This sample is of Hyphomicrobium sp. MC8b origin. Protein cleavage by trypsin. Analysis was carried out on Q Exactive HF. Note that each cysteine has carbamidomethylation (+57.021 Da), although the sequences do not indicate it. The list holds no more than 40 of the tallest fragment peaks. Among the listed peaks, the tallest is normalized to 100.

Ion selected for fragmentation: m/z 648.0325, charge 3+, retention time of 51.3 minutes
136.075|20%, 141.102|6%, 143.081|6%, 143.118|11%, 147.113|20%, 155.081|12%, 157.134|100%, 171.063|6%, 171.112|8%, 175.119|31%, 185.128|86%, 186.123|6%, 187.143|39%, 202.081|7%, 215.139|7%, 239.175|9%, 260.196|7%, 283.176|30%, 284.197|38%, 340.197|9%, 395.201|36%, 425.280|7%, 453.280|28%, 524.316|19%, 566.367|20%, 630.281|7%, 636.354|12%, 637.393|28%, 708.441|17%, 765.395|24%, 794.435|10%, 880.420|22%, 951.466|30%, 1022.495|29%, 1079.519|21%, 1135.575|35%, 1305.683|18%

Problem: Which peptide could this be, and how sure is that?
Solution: ALVAPGKGILAADESTSTIK 99%

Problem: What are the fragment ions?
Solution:
mz,ion
157.134,a_2
185.128,b_2
187.143,internal-TI-CO
284.197,b_3
1135.575,y_11
283.176,internal-PGK
951.466,y_9
1022.495,y_10
637.393,b_7
453.280,internal-PGKGI
765.395,y_7
880.420,y_8
147.113,y_1
566.367,internal-PGKGIL
1305.683,y_13
155.081,internal-PG
636.354,y_6
143.118,internal-VA-CO
794.435,y_16^2
340.197,internal-PGKG
171.112,internal-VA
260.196,y_2
215.139,internal-TI
143.081,internal-AA
186.123,internal-GK

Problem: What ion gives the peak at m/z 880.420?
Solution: The peak at m/z 880.420 belongs to y_8, i.e. the last 8 residues (DESTSTIK), charge 1+.